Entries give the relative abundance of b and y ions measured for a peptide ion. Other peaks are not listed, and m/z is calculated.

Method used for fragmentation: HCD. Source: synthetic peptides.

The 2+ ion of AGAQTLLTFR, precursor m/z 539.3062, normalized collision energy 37
```
129.07   32 "b2"
175.12   20 "y1"
200.10   35 "b3"
322.19   15 "y2"
328.16   4 "b4"
423.24   46 "y3"
429.21   2 "b5"
536.32   64 "y4"
649.40   58 "y5"
750.45   100 "y6"
878.51   23 "y7"
949.55   5 "y8"
1006.57   5 "y9"
```

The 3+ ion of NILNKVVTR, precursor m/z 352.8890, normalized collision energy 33
```
175.12   40 "y1"
228.13   10 "b2"
276.17   41 "y2"
301.70   9 "y5++"
358.72   17 "y6++"
375.24   100 "y3"
415.27   5 "y7++"
474.30   75 "y4"
602.40   30 "y5"
716.44   20 "y6"
```

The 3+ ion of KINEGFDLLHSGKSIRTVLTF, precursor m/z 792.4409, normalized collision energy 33
```
166.09   64 "y1"
242.19   38 "b2"
243.14   4 "b4++"
267.13   54 "y2"
356.23   11 "b3"
380.22   5 "y3"
485.27   15 "b4"
542.29   4 "b5"
584.31   31 "b10++"
604.85   15 "y11++"
627.83   15 "b11++"
656.34   7 "b12++"
673.38   87 "y12++"
689.36   10 "b6"
720.39   10 "b13++"
729.92   13 "y13++"
736.44   15 "y6"
763.90   3 "b14++"
786.47   54 "y14++"
804.39   40 "b7"
843.98   12 "y15++"
849.52   11 "y7"
917.47   35 "b8"
936.55   47 "y8"
946.03   43 "y17++"
998.55   13 "b18++"
1010.55   29 "y18++"
1030.56   51 "b9"
1055.09   10 "b19++"
1064.65   12 "y9"
1067.57   100 "y19++"
1105.62   5 "b20++"
1121.67   63 "y10"
1124.11   36 "y20++"
1167.62   7 "b10"
1208.70   92 "y11"
1345.76   29 "y12"
```

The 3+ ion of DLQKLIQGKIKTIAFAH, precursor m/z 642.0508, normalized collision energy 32
```
156.08   100 "y1"
227.11   15 "y2"
229.12   21 "b2"
357.18   8 "b3"
374.18   6 "y3"
394.23   5 "y7++"
445.22   6 "y4"
485.27   3 "b4"
543.33   5 "y10++"
558.30   3 "y5"
569.35   3 "b10++"
598.36   13 "b5"
607.36   7 "y11++"
659.35   13 "y6"
663.90   11 "y12++"
683.92   2 "b12++"
711.44   6 "b6"
720.44   13 "y13++"
775.99   4 "b14++"
784.49   23 "y14++"
787.45   9 "y7"
839.50   4 "b7"
848.52   7 "y15++"
849.52   4 "b15++"
885.04   11 "b16++"
900.53   5 "y8"
```

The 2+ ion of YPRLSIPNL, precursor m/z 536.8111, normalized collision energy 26
```
132.10   4 "y1"
246.14   4 "y2"
261.12   1 "b2"
343.20   57 "y3"
365.72   1 "b6++"
414.24   8 "b7++"
417.22   1 "b3"
455.28   1 "y8++"
456.28   2 "y4"
471.26   7 "b8++"
530.31   1 "b4"
617.34   4 "b5"
730.42   100 "b6"
812.50   1 "y7"
827.48   1 "b7"
909.55   1 "y8"
941.52   13 "b8"
```

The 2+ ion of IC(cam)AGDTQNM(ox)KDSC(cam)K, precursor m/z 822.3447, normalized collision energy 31
```
147.11   8 "y1"
274.12   89 "b2"
307.14   19 "y2"
345.16   25 "b3"
394.18   39 "y3"
402.18   5 "b4"
509.20   24 "y4"
517.21   23 "b5"
564.24   11 "y9++"
618.26   11 "b6"
621.76   4 "y10++"
637.30   19 "y5"
650.27   16 "y11++"
685.79   56 "y12++"
746.31   5 "b7"
765.80   100 "y13++"
784.33   8 "y6"
860.36   4 "b8"
898.38   27 "y7"
1026.43   11 "y8"
1127.48   36 "y9"
1242.51   15 "y10"
1250.51   16 "b11"
1299.53   38 "y11"
1370.57   66 "y12"
1530.60   5 "y13"
```

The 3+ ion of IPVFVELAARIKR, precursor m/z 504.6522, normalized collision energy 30
```
175.12   9 "y1"
211.14   10 "b2"
310.21   2 "b3"
414.28   5 "y7++"
457.28   1 "b4"
478.80   7 "y8++"
528.34   18 "y9++"
601.87   100 "y10++"
651.41   65 "y11++"
699.93   60 "y12++"
```

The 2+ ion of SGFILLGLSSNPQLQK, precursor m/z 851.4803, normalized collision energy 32
```
147.11   14 "y1"
275.17   11 "y2"
292.13   83 "b3"
388.26   15 "y3"
405.21   72 "b4"
518.30   54 "b5"
613.37   78 "y5"
631.38   8 "b6"
688.40   12 "b7"
727.41   13 "y6"
814.44   29 "y7"
901.47   48 "y8"
1014.56   20 "y9"
1071.58   100 "y10"
1184.66   46 "y11"
1186.65   8 "b12"
1297.75   14 "y12"
```

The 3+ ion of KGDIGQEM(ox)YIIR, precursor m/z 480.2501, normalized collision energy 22
```
175.12   16 "y1"
186.12   1 "b2"
201.15   4 "y3++"
236.13   3 "b5++"
282.68   10 "y4++"
288.20   48 "y2"
300.16   8 "b6++"
301.15   5 "b3"
356.20   21 "y5++"
364.68   17 "b7++"
401.29   57 "y3"
414.23   30 "b4"
420.72   12 "y6++"
438.20   41 "b8++"
471.26   19 "b5"
484.75   3 "y7++"
513.26   6 "y8++"
519.73   5 "b9++"
564.35   100 "y4"
569.80   2 "y9++"
576.27   3 "b10++"
599.31   33 "b6"
632.82   1 "b11++"
655.82   1 "y11++"
711.39   24 "y5"
728.36   28 "b7"
840.43   11 "y6"
875.39   13 "b8"
968.49   1 "y7"
1038.46   6 "b9"
1151.54   1 "b10"
```

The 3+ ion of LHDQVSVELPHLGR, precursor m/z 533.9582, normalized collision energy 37
```
175.12   6 "y1"
232.14   7 "y2"
241.65   17 "y4++"
251.15   33 "b2"
290.17   27 "y5++"
297.16   2 "b5++"
340.67   3 "b6++"
345.22   19 "y3"
346.71   2 "y6++"
366.18   8 "b3"
411.24   1 "y7++"
482.28   21 "y4"
494.24   10 "b4"
579.34   100 "y5"
593.30   12 "b5"
680.34   9 "b6"
692.42   13 "y6"
779.40   7 "b7"
821.46   20 "y7"
908.45   12 "b8"
920.53   7 "y8"
1007.56   18 "y9"
1021.53   1 "b9"
1106.63   5 "y10"
```

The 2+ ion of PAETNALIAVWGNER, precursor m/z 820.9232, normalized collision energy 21
```
175.12   20 "y1"
298.14   17 "b3"
304.16   10 "y2"
399.19   12 "b4"
418.20   9 "y3"
475.23   39 "y4"
513.23   14 "b5"
584.27   23 "b6"
661.31   70 "y5"
736.88   10 "y13++"
760.37   31 "y6"
810.44   50 "b8"
831.41   100 "y7"
881.47   30 "b9"
944.49   69 "y8"
980.54   33 "b10"
1057.58   46 "y9"
1128.62   23 "y10"
1166.62   13 "b11"
1242.66   16 "y11"
1343.71   13 "y12"
```

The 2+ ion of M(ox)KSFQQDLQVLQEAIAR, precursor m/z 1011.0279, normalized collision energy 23
```
175.12   34 "y1"
246.16   39 "y2"
276.14   85 "b2"
359.24   30 "y3"
363.17   26 "b3"
430.28   40 "y4"
510.24   22 "b4"
559.32   31 "y5"
638.30   28 "b5"
687.38   55 "y6"
766.36   31 "b6"
800.46   88 "y7"
873.46   10 "y15++"
881.38   62 "b7"
899.53   57 "y8"
937.51   20 "y16++"
994.47   31 "b8"
1027.59   62 "y9"
1122.52   31 "b9"
1140.67   85 "y10"
1221.59   51 "b10"
1255.70   65 "y11"
1334.68   27 "b11"
1383.76   71 "y12"
1462.74   20 "b12"
1511.82   48 "y13"
1591.78   19 "b13"
1658.89   48 "y14"
1662.82   13 "b14"
1745.92   100 "y15"
1775.90   23 "b15"
1846.94   16 "b16"
```

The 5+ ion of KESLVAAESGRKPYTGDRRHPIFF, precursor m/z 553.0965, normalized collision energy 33
```
166.09   100 "y1"
173.09   7 "b3++"
258.14   18 "b2"
313.15   10 "y2"
458.26   39 "b4"
486.78   33 "y7++"
557.33   16 "b5"
628.37   15 "b6"
645.34   53 "y16+++"
688.36   68 "y17+++"
712.04   66 "y18+++"
735.72   68 "y19+++"
768.74   13 "y20+++"
```

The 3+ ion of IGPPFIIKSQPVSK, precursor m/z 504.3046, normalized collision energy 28
```
147.11   2 "y1"
171.11   11 "b2"
234.14   5 "y2"
268.17   1 "b3"
323.18   1 "y6++"
387.23   1 "y7++"
430.27   7 "y4"
443.77   1 "y8++"
500.31   1 "y9++"
512.29   5 "b5"
558.32   1 "y5"
573.85   4 "y10++"
622.37   31 "y11++"
625.37   4 "b6"
645.36   6 "y6"
670.90   69 "y12++"
699.41   100 "y13++"
738.45   1 "b7"
773.45   5 "y7"
886.54   6 "y8"
999.62   3 "y9"
1146.69   2 "y10"
1243.74   5 "y11"
```